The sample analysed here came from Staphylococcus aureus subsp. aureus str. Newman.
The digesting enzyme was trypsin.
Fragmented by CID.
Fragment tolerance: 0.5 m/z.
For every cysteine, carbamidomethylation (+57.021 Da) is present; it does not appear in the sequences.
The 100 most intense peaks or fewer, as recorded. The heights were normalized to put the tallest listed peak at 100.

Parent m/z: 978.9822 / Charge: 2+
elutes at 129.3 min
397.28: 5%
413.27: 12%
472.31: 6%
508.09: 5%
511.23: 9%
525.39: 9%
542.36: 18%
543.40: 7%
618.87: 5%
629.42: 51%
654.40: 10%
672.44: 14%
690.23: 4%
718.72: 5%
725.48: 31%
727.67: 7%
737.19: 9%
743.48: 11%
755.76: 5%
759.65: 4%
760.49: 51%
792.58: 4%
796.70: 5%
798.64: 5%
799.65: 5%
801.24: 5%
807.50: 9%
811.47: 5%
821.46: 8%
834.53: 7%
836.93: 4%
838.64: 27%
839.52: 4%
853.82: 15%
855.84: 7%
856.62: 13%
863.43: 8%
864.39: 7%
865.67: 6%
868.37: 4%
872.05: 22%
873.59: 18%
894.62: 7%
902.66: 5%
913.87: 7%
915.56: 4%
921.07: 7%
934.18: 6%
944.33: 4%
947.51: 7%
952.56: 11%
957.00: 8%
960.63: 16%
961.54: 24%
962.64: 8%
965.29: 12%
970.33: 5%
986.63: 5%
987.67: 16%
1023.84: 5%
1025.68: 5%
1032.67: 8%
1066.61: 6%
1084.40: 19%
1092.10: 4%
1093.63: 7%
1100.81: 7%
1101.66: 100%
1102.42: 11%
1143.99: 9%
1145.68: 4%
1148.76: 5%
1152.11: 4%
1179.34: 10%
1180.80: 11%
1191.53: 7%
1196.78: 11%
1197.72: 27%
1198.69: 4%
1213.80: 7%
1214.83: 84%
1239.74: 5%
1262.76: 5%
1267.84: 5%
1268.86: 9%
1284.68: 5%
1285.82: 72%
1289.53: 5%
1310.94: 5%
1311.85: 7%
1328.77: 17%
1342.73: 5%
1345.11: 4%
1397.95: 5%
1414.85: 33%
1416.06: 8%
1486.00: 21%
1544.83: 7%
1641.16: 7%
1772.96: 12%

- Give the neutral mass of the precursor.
  In daltons, 1955.950, from (m/z − 1.00728) × 2.

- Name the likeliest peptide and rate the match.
  TIEQAEALNNIMSELDR[Label:13C(6)15N(4)] 99%

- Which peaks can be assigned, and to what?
  413.27 y3, 472.31 b4, 525.39 b5-18 or y4-17, 542.36 y4, 629.42 y5, 654.40 b6-18, 672.44 b6, 725.48 b7-18, 743.48 b7, 760.49 y6, 807.50 y14^2, 838.64 b8-18, 856.62 b8, 872.05 y15^2, 873.59 y7, 952.56 b9-18, 987.67 y8, 1066.61 b10-18, 1101.66 y9, 1180.80 b11-17, 1196.78 y10-18, 1197.72 b11, 1198.69 b11 isotope, 1214.83 y10, 1267.84 y11-18, 1285.82 y11, 1311.85 b12-17, 1328.77 b12, 1414.85 y12, 1486.00 y13, 1544.83 b14, 1772.96 b16

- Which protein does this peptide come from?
  Adenylate kinase (adk, P65201), residues 89 to 105.

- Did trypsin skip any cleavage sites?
  None were missed.

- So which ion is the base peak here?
  m/z 1101.66 corresponds to y9, i.e. the last 9 residues (NNIMSELDR), charge 1+.